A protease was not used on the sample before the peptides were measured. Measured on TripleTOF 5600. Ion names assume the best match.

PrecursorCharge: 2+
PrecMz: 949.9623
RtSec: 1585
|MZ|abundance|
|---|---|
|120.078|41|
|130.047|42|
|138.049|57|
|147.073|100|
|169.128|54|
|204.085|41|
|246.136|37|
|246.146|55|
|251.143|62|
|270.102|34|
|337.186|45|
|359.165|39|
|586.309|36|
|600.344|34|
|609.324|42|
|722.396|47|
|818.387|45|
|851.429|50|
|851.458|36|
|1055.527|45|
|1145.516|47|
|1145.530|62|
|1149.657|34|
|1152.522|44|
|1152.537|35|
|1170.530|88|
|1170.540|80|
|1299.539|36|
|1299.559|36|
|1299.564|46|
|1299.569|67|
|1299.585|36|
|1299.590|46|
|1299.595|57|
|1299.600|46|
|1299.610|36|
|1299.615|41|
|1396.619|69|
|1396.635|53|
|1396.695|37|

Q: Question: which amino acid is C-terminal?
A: The residue is glutamine (Q).

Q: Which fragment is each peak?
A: {"imm. F": 120.078, "y1-NH3+": 130.047, "y1+": 147.073, "y2+": 246.146, "b3+": 359.165, "y6+": 600.344, "b5+": 609.324, "b6+": 722.396, "b15-H2O++": 818.387, "b7+": 851.429, "b9+": 1055.527, "b10-H2O+": 1152.522, "b10+": 1170.530, "b11+": 1299.569, "b12+": 1396.619}

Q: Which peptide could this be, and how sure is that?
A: FPNIHLETCDEPVASVQ (confidence 0.99)

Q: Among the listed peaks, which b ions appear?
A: b3, b5, b6, b7, b9, b10, b11 and b12.